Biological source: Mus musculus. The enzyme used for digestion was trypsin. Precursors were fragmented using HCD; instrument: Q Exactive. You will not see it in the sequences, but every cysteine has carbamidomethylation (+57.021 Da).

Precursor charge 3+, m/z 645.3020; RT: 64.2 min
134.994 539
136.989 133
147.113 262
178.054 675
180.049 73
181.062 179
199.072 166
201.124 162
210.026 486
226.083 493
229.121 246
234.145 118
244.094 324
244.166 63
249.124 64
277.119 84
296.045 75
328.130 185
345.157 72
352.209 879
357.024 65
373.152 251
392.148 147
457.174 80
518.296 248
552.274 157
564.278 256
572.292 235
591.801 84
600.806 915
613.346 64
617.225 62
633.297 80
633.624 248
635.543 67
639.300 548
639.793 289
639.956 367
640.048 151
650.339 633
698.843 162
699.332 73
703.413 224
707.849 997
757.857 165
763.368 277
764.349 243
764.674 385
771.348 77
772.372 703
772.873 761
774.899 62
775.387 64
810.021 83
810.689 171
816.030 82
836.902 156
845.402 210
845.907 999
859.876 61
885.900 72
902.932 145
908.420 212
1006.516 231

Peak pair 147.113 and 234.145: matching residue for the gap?
The distance between the peaks is 87.032, which fits the residue mass of serine (S), 87.032.

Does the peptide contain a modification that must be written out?
No.

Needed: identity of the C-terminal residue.
Lysine, K.

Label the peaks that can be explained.
147.113 → y1
234.145 → y2
703.413 → y6
352.209 → y6^2
1006.516 → y9
572.292 → y10^2
600.806 → y11^2
650.339 → y12^2
707.849 → y13^2
772.372 → y14^2
845.907 → y15^2
564.278 → y15^3
902.932 → y16^2
244.094 → b2
591.801 → y11-18^2
698.843 → y13-18^2
699.332 → y13-17^2
763.368 → y14-18^2
836.902 → y15-18^2
226.083 → b2-18
373.152 → b3-18
617.225 → b5-18
639.300 → p-18^3
201.124 → int. LS
249.124 → int. FE-28
277.119 → int. FE
392.148 → int. FED
772.873 → y14^2 iso1

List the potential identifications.
1) ENFEDVGHSTDARELSK (prob. 99%)